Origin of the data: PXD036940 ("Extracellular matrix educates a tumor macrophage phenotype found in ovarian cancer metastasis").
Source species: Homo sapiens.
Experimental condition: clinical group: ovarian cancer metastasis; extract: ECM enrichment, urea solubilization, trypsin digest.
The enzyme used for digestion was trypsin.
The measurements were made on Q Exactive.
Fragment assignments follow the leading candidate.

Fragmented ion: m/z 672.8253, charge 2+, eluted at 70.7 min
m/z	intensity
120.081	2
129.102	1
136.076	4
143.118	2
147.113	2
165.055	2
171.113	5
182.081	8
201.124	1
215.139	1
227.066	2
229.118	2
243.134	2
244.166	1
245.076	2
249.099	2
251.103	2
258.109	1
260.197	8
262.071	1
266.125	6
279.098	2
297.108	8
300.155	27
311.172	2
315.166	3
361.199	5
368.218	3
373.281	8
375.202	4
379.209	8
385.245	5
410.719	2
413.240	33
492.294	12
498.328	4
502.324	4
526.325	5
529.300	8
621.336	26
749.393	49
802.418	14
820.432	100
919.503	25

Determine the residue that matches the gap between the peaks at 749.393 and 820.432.
The gap equals 71.039 and corresponds to alanine (A), which has a residue mass of 71.037.

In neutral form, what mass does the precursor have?
The neutral mass is 1343.636 Da, from (m/z − 1.00728) × 2.

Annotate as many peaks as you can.
y(1) = 182.081, y(2) = 297.108, b(2) = 266.125, b(3) = 379.209, b(4) = 492.294, b(5) = 621.336, b(5)^2 = 311.172, b(6) = 749.393, b(6)^2 = 375.202, b(7) = 820.432, b(7)^2 = 410.719, b(8) = 919.503, y(2)-18 = 279.098, b(2)-17 = 249.099, b(3)-18 = 361.199, b(7)-18 = 802.418, internal AV-28 = 143.118, internal AV = 171.113, internal VE-28 = 201.124, internal LE-28 = 215.139, internal ED-18 = 227.066, internal VE = 229.118, internal LE = 243.134, internal ED = 245.076, internal EQ = 258.109, internal AVE = 300.155, immonium Y = 136.076

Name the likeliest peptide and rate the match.
HQILEQAVEDY (prob. 0.99)

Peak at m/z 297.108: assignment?
Peak m/z 297.108 -> y(2): the last 2 residues (DY), charge 1+.

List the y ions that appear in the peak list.
y1 and y2.

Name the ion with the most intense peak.
The ion at m/z 820.432 is b(7), corresponding to the first 7 residues (HQILEQA), charge 1+.